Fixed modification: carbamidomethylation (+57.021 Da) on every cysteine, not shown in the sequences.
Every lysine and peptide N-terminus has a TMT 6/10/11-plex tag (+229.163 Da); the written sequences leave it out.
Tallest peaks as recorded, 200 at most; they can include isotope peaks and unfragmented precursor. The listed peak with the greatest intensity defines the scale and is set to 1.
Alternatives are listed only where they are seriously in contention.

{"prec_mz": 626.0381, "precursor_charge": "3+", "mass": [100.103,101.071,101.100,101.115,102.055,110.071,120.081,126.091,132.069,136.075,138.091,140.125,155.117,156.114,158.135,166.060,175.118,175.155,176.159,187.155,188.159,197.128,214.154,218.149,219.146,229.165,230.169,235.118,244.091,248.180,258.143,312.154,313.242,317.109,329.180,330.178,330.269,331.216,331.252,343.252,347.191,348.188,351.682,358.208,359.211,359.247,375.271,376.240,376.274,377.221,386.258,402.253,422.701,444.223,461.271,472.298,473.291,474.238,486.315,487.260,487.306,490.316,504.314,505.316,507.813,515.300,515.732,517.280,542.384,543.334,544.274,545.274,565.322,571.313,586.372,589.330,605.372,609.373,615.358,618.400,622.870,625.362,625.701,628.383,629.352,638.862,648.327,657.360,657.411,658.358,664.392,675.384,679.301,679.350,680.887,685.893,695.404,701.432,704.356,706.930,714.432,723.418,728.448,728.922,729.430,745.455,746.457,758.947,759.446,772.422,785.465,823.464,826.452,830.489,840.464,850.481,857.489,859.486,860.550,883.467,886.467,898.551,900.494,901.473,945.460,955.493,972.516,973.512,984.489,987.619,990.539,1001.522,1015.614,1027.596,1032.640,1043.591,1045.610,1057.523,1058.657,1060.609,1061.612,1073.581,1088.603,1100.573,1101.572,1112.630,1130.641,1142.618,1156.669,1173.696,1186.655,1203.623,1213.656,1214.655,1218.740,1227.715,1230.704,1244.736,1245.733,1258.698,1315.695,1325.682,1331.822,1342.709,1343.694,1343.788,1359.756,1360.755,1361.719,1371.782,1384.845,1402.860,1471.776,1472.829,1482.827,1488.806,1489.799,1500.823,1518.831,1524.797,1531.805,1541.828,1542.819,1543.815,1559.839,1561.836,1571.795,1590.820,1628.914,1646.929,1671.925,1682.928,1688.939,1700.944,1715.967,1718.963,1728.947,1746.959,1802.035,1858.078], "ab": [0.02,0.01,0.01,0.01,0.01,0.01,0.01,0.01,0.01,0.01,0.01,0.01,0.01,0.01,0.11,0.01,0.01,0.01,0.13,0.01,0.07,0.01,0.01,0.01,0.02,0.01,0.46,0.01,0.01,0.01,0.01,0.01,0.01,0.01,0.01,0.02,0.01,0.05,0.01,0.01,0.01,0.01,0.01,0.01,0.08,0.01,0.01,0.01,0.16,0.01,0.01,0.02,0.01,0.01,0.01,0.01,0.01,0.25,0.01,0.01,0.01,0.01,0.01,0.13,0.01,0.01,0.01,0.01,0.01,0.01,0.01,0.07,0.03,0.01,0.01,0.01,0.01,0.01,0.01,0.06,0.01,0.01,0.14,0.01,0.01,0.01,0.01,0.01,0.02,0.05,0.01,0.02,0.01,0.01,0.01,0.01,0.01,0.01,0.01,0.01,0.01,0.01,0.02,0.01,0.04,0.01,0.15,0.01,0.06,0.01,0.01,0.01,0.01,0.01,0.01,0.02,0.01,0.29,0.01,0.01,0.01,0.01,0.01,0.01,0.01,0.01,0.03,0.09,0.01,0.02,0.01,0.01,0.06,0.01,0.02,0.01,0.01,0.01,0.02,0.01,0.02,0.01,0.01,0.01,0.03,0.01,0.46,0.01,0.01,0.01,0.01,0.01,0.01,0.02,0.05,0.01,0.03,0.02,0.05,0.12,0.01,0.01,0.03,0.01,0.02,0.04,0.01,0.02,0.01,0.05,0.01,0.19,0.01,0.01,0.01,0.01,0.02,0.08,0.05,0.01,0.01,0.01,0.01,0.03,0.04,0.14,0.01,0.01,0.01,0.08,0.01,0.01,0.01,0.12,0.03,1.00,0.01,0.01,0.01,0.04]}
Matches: {"EDALKDQIEK": "almost certain"}
Mods: only the fixed ones | Monoisotopic mass: 1875.0922 Da | Intensity explained: 45% | Bonds covered: 9 of 9 | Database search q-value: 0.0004 | Protein match: Histidine kinase/HSP90-like ATPase domain-containing protein (NEMVEDRAFT_v1g181671, A7RT97) | Position in protein: 641-650 | Organism: Nematostella vectensis | Observed mass: 1875.092 Da
Annotated peaks:
101.071	immonium Q
102.055	immonium E
230.169	whole tag
331.216	a1
359.211	b1
359.247	y1-NH3
376.274	y1
474.238	b2
487.306	y2-H2O
505.316	y2
517.280	a3
542.384	ALK internal
545.274	b3
586.372	LKD internal
618.400	y3
657.411	y7-H2O 2+
658.358	b4
714.432	LKDQ internal
728.448	y4-H2O
729.430	y4-NH3
746.457	y4
759.446	y9 2+
987.619	a5
1015.614	b5
1112.630	b6-H2O
1130.641	b6
1218.740	y6
1230.704	a7
1258.698	b7
1331.822	y7
1343.788	a8
1371.782	b8
1384.845	y8-H2O
1402.860	y8
1472.829	a9
1500.823	b9

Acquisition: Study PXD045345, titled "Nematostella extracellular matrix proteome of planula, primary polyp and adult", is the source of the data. Organism of origin: Nematostella vectensis. Conditions of this sample: material: decellularized mesoglea (extracellular matrix). The protein sample was treated with trypsin for digestion. The measurements were made on Q Exactive.